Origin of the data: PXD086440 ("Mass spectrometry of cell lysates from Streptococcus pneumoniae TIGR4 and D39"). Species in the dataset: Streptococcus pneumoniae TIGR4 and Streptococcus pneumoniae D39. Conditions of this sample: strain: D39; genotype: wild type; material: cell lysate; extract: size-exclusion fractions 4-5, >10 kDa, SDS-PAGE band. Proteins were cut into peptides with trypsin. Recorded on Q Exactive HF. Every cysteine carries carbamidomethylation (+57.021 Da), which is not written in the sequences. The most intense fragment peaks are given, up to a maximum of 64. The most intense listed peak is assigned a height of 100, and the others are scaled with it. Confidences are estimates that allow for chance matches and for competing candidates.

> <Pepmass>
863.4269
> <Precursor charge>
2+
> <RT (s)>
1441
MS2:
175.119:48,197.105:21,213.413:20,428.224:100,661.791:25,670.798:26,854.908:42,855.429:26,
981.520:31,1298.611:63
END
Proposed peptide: GRVDGMEAHGNSQIVR
Chance of being right: 60%
Other candidates: something unlisted (40%)
Observed mass: 1724.839 Da
Fragment matches:
ion	m/z
y1	175.12
y9	981.52
y12	1298.61
b4	428.22
b2-NH3	197.11
b13-NH3 2+	661.79
parent-NH3 2+	854.91